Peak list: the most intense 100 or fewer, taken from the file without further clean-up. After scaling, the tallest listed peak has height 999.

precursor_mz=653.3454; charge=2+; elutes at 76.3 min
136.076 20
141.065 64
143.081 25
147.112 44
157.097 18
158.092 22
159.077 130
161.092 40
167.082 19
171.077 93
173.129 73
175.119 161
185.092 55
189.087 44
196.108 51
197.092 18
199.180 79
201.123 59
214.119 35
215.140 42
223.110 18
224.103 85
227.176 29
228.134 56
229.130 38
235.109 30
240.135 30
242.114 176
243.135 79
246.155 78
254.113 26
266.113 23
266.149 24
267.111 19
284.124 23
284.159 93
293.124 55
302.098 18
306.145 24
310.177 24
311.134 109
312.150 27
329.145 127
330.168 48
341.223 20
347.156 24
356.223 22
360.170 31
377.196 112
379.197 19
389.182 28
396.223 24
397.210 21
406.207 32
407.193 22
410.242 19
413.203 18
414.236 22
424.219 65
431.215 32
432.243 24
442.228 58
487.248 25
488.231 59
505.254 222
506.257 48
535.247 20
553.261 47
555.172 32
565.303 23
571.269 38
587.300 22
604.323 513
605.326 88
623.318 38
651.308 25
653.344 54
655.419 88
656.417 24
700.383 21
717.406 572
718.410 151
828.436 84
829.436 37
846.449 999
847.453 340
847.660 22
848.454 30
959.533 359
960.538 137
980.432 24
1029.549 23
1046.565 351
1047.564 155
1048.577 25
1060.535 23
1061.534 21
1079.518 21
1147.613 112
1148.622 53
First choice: GTTSLEIVQMAR (prob. 99%)
Precursor error: +0.3 ppm | Backbone bonds with an ion: 10 of 11 | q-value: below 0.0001 | Observed mass: 1304.676 Da | Order not fixed by the main ion series: G1-T2
Matched peaks:
m/z 141.065: b2-H2O
m/z 158.092: y1-NH3
m/z 159.077: b2
m/z 161.092: int(TS-CO)
m/z 171.077: int(TS-H2O)
m/z 173.129: int(SL-CO)
m/z 175.119: y1
m/z 189.087: int(TS)
m/z 201.123: int(SL)
m/z 215.140: int(LE-CO)
m/z 228.134: int(VQ)
m/z 229.130: y2-NH3
m/z 242.114: b3-H2O
m/z 243.135: int(LE)
m/z 246.155: y2
m/z 329.145: b4-H2O
m/z 330.168: int(SLE)
m/z 347.156: b4
m/z 360.170: y3-NH3
m/z 377.196: y3
m/z 431.215: int(TSLE)
m/z 442.228: b5-H2O
m/z 488.231: y4-NH3
m/z 505.254: y4
m/z 506.257: y4 isotope
m/z 565.303: y10-H2O^2
m/z 571.269: b6-H2O
m/z 587.300: y5-NH3
m/z 604.323: y5
m/z 605.326: y5 isotope
m/z 653.344: precursor^2
m/z 700.383: y6-NH3
m/z 717.406: y6
m/z 718.410: y6 isotope
m/z 828.436: y7-H2O
m/z 829.436: y7-H2O isotope
m/z 846.449: y7
m/z 847.453: y7 isotope
m/z 848.454: y7 2nd isotope
m/z 959.533: y8
m/z 960.538: y8 isotope
m/z 1046.565: y9
m/z 1047.564: y9 isotope
m/z 1060.535: b10
m/z 1061.534: b10 isotope
m/z 1147.613: y10
m/z 1148.622: y10 isotope

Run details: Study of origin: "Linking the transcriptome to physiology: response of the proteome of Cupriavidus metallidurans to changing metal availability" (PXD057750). Source organism: Cupriavidus metallidurans CH34. Recorded for this sample: medium: Tris-buffered mineral salt medium with sodium gluconate. Digestion was done with trypsin. MS instrument: Orbitrap Exploris 480 | fragmentation: HCD.